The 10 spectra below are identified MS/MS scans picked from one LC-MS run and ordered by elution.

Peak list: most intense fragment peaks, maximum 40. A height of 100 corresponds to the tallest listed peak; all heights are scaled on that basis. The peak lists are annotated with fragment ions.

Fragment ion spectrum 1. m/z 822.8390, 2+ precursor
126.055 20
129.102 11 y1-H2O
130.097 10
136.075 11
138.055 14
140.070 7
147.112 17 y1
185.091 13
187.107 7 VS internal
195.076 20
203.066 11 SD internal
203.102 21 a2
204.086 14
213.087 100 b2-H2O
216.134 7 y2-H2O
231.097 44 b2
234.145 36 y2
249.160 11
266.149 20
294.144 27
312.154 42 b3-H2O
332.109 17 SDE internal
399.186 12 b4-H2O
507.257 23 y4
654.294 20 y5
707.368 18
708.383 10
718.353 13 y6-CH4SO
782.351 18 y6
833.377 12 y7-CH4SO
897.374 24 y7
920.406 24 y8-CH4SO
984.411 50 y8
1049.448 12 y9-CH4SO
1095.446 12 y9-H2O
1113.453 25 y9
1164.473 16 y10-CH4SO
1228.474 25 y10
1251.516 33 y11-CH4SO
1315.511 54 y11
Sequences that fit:
1. ETVSDESDQM[Oxidation]C[Carbamidomethyl]LSK (near certain)

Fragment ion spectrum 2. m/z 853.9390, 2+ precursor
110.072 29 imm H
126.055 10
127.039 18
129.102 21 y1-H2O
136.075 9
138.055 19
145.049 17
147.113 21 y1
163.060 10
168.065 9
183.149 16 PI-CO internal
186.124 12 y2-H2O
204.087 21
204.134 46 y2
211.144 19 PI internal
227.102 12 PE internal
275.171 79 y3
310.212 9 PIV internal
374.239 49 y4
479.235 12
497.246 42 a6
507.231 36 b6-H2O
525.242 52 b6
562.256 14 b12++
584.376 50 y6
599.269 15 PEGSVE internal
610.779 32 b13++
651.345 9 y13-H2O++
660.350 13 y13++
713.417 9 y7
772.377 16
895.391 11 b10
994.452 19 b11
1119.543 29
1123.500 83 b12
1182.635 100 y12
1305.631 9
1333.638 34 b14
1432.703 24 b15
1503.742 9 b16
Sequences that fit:
1. AASASHPEGSVEPIVAGK (near certain)

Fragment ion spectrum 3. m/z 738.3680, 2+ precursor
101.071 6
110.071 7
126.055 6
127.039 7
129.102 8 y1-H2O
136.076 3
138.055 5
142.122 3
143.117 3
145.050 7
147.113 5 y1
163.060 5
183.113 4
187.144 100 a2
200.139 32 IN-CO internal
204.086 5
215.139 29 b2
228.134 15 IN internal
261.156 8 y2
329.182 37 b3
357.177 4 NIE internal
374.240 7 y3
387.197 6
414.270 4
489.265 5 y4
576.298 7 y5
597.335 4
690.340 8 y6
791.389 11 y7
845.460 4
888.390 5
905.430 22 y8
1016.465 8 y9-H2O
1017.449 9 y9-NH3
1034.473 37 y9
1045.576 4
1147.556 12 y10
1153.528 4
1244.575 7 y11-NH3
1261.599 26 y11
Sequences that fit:
1. TINIENTNSDLNK (near certain)

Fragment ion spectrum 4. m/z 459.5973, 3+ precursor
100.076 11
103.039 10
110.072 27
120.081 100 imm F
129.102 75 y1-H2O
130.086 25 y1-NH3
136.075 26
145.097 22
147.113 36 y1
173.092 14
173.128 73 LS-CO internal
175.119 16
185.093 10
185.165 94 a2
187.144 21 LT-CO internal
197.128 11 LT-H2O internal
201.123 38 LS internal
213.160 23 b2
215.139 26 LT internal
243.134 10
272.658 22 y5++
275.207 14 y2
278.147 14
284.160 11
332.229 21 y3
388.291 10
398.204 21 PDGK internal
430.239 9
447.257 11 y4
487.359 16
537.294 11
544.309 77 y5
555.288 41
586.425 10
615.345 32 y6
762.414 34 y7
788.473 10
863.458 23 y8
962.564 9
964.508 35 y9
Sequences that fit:
1. VLSLTTFAPDGKK (near certain)

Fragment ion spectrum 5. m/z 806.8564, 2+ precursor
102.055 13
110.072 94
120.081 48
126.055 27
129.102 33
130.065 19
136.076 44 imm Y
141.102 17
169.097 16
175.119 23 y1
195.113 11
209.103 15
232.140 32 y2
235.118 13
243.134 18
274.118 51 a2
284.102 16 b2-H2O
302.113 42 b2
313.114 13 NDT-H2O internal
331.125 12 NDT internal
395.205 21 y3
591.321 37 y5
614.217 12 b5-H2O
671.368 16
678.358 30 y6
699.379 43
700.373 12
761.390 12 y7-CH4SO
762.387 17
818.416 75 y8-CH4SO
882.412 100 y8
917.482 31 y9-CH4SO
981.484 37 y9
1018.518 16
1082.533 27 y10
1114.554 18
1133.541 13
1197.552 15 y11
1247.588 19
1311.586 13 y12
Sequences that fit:
1. DWNDTVGM[Oxidation]SPVYGR (near certain)

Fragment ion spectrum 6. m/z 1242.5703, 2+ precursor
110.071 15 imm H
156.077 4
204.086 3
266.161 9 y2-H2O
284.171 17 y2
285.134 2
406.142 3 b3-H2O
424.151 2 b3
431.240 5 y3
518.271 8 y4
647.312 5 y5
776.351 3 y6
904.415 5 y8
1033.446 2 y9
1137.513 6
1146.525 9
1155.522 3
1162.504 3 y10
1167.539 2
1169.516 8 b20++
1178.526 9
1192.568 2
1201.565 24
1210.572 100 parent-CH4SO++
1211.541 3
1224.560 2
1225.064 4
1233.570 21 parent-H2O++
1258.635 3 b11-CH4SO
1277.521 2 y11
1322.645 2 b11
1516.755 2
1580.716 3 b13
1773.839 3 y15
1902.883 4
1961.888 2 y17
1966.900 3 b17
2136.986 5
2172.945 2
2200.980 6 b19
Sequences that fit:
1. EFM[Oxidation]VSTQVLRDEEGAEESFHK (near certain)

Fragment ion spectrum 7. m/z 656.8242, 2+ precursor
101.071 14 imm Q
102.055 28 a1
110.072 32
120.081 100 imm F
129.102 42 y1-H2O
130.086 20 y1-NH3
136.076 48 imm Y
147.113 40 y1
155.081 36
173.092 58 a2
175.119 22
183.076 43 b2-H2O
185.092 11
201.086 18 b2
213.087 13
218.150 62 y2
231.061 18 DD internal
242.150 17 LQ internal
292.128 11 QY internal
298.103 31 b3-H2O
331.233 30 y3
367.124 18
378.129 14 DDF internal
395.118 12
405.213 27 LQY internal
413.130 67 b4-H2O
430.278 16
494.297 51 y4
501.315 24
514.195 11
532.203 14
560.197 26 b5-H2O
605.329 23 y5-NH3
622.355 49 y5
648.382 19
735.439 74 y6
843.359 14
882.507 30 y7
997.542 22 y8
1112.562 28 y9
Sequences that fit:
1. EADDFLQYIAK (near certain)

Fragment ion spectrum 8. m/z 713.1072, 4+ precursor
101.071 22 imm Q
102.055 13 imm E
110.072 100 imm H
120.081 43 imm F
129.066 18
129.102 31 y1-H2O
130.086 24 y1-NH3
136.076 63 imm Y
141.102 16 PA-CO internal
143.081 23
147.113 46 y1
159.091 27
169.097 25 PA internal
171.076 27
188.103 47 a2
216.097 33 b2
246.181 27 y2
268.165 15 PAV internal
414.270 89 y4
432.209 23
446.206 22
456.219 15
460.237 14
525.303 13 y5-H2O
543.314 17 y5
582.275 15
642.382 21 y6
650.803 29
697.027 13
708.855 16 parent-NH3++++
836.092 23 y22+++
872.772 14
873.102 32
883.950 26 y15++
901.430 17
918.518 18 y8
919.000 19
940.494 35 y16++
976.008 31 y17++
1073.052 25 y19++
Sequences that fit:
1. NTQDFVGHALALYRDDDYLVEPAVK (near certain)

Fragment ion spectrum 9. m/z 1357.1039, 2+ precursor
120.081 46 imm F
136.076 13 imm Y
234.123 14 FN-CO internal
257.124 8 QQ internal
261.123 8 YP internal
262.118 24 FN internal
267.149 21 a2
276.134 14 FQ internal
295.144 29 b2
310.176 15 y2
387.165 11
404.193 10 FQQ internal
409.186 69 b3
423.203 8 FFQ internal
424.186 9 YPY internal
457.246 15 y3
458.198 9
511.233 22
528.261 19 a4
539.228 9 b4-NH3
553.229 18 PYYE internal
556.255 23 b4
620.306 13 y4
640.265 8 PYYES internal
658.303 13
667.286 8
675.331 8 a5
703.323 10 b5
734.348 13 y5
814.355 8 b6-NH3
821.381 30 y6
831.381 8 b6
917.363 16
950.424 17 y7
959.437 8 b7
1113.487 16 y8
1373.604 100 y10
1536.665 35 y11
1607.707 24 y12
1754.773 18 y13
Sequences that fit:
1. FFNFFQQFAYPYYESNYFYK (near certain)

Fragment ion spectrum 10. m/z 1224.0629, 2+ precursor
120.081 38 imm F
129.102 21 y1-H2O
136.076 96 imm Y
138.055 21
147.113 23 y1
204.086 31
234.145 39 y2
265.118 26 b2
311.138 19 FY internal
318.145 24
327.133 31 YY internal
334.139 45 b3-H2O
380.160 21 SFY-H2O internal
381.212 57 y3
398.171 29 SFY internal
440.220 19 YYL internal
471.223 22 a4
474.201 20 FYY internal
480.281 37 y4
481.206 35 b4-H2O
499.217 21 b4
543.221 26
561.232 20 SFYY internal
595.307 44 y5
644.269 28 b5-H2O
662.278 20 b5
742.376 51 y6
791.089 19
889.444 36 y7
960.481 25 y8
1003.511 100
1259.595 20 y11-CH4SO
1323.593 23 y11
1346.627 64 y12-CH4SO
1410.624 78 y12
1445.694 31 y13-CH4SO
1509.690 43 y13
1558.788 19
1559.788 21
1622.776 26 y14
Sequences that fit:
1. YTSFYYLVSSM[Oxidation]EAFFDVFSK (near certain)

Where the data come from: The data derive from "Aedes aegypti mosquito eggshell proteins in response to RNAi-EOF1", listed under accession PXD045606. The sample was sourced from Aedes aegypti aegypti. Sample conditions: material: eggshell from mature ovarian follicles; extract: 6 M guanidine hydrochloride extraction, gel band; time: 4 days after blood meal. The protein sample was treated with trypsin for digestion. The measurements were made on Q Exactive Plus.